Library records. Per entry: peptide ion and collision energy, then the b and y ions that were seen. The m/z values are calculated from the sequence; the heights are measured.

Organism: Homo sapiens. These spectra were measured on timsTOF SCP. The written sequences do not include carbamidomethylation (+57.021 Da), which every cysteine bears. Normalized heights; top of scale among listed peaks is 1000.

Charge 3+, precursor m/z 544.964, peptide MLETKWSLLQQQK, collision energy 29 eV
275.17(727) <y2>;374.17(682) <b3>
403.23(582) <y3>;495.26(1000) <b8^2>
531.29(591) <y4>;579.84(464) <y9^2>
603.32(409) <b5>;630.36(382) <y10^2>
644.37(582) <y5>;694.88(646) <y11^2>
751.42(655) <y12^2>;757.46(473) <y6>
844.49(718) <y7>;989.51(209) <b8>
1030.57(191) <y8>

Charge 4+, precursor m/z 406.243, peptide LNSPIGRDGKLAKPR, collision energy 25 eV
272.17(435) <y2>;315.17(1000) <b3>
385.26(490) <y7^2>;400.27(510) <y3>
412.22(269) <b4>;471.30(766) <y4>
549.33(565) <y10^2>;582.32(352) <b6>
584.39(648) <y5>;605.87(503) <y11^2>
654.40(352) <y12^2>;724.42(248) <b14^2>
738.43(62) <b7>;754.94(427) <y14^2>
769.50(297) <y7>;884.53(152) <y8>

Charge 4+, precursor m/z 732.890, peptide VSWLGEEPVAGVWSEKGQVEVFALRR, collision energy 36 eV
331.71(627) <y5^2>;373.19(1000) <b3>
381.24(394) <y6^2>;486.27(373) <b4>
515.34(268) <y4>;543.29(63) <b5>
559.33(373) <y9^2>;587.84(732) <y10^2>
651.89(500) <y11^2>;662.41(423) <y5>
716.41(268) <y12^2>;759.92(570) <y13^2>
761.48(373) <y6>;852.96(486) <y14^2>
898.43(169) <b8>;902.50(535) <y15^2>
906.45(169) <b17^2>;931.01(514) <y16^2>
966.53(366) <y17^2>;997.50(479) <b9>
1016.06(338) <y18^2>;1064.59(408) <y19^2>
1129.11(423) <y20^2>;1174.67(317) <y10>
1193.63(141) <y21^2>

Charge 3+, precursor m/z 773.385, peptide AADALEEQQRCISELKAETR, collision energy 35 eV
258.11(1000) <b3>;276.17(188) <y2>
329.15(149) <b4>;359.22(123) <y6^2>
405.21(188) <y3>;442.23(391) <b5>
467.25(406) <y8^2>;476.25(169) <y4>
556.77(391) <b10^2>;571.27(149) <b6>
604.34(203) <y5>;681.86(218) <y11^2>
717.43(249) <y6>;736.84(34) <b13^2>
745.89(149) <y12^2>;809.92(257) <y13^2>
846.47(80) <y7>;857.91(341) <b15^2>
874.44(226) <y14^2>;938.96(149) <y15^2>
995.50(165) <y16^2>;1021.99(226) <b18^2>
1031.02(165) <y17^2>

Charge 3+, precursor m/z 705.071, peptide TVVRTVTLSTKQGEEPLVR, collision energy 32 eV
464.25(1000) <y8^2>;484.32(223) <y4>
528.30(669) <y9^2>;557.34(923) <b5>
593.86(461) <b11^2>;657.89(577) <b12^2>
757.46(208) <b7>;799.43(408) <y7>
870.54(200) <b8>;927.49(354) <y8>
957.57(254) <b9>

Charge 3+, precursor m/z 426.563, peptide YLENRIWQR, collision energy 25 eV
303.18(133) <y2>;436.75(355) <y6^2>
489.26(434) <y3>;501.27(458) <y7^2>
557.81(1000) <y8^2>;602.34(192) <y4>

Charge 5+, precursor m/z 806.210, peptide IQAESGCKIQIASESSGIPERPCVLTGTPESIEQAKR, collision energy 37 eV
242.15(677) <b2>;313.19(635) <b3>
372.72(552) <y6^2>;374.25(573) <y3>
437.71(729) <b8^2>;442.23(1000) <b4>
480.76(562) <y8^2>;494.25(615) <b9^2>
502.31(760) <y4>;529.26(635) <b5>
529.29(625) <y9^2>;586.28(615) <b6>
631.35(281) <y5>;650.34(635) <b12^2>
744.44(438) <y6>;831.47(365) <y7>
874.41(531) <b8>;960.51(438) <y8>
971.51(417) <y17^2>;987.49(552) <b9>
1057.56(656) <y9>;1084.56(510) <y19^2>
1115.55(438) <b10>

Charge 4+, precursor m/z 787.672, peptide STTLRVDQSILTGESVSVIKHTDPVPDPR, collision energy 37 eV
242.63(509) <y4^2>;272.17(915) <y2>
280.16(594) <b5^2>;398.20(557) <y7^2>
403.22(509) <b4>;451.24(632) <b8^2>
494.76(670) <b9^2>;551.30(481) <b10^2>
559.32(642) <b5>;658.36(698) <b12^2>
658.39(462) <b6>;680.37(745) <y6>
730.90(585) <y13^2>;751.40(453) <b14^2>
780.43(453) <y14^2>;823.95(642) <y15^2>
896.45(292) <y8>;916.98(387) <y17^2>
967.50(1000) <y18^2>;988.51(377) <b9>

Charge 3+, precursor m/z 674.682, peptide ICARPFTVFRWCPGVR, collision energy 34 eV
331.21(226) <y3>;345.16(396) <b3>
423.72(764) <b7^2>;428.26(1000) <y4>
501.26(557) <b4>;588.29(566) <y5>
588.81(472) <y9^2>;624.84(528) <b10^2>
639.33(264) <y10^2>;712.87(538) <y11^2>
761.39(717) <y12^2>;774.37(472) <y6>
797.89(613) <b12^2>;874.93(453) <b14^2>
945.50(462) <b8>

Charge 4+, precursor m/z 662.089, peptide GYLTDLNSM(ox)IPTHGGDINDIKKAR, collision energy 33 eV
334.18(488) <b3>;374.25(472) <y3>
422.75(1000) <y7^2>;435.22(472) <b4>
479.30(480) <y8^2>;502.35(354) <y4>
550.25(409) <b5>;565.32(87) <y10^2>
593.83(449) <y11^2>;615.43(622) <y5>
662.36(417) <y12^2>;663.33(307) <b6>
730.46(276) <y6>;761.41(551) <y14^2>
817.95(677) <y15^2>;844.50(165) <y7>
864.41(79) <b8>;934.99(417) <y17^2>
992.01(386) <y18^2>;1106.06(512) <y20^2>
1124.53(346) <b10>;1186.65(307) <y11>

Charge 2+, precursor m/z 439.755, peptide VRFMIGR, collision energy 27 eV
232.14(316) <y2>;345.22(633) <y3>
403.25(785) <b3>;476.26(937) <y4>
534.29(1000) <b4>;623.33(709) <y5>
647.37(759) <b5>;704.39(848) <b6>

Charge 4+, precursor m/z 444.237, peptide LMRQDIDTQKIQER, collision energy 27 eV
273.16(599) <y4^2>;304.16(136) <y2>
337.20(414) <y5^2>;401.23(383) <y6^2>
401.23(284) <b3>;432.22(1000) <y3>
436.72(376) <b7^2>;509.27(142) <y8^2>
545.30(531) <y4>;644.32(673) <b5>
673.40(420) <y5>;687.35(309) <y11^2>
757.40(265) <b6>;765.41(376) <y12^2>
801.46(247) <y6>;872.43(302) <b7>
902.51(148) <y7>;1017.53(204) <y8>

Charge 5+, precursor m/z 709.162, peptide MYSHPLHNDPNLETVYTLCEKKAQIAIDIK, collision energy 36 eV
260.20(549) <y2>;295.11(346) <b2>
375.22(316) <y3>;433.70(609) <b7^2>
488.31(384) <y4>;500.31(353) <y9^2>
519.20(481) <b4>;548.24(496) <b9^2>
559.34(165) <y5>;564.36(323) <y10^2>
596.76(414) <b10^2>;628.88(692) <y11^2>
653.79(511) <b11^2>;672.43(211) <y6>
708.90(316) <y12^2>;710.33(767) <b12^2>
729.34(218) <b6>;765.44(474) <y13^2>
774.85(474) <b13^2>;800.49(165) <y7>
815.96(1000) <y14^2>;825.37(316) <b14^2>
866.40(451) <b7>;871.52(278) <y8>
874.91(887) <b15^2>;897.50(466) <y15^2>
947.03(384) <y16^2>;956.44(444) <b16^2>
980.44(75) <b8>;997.55(556) <y17^2>
1095.47(346) <b9>;1127.71(68) <y10>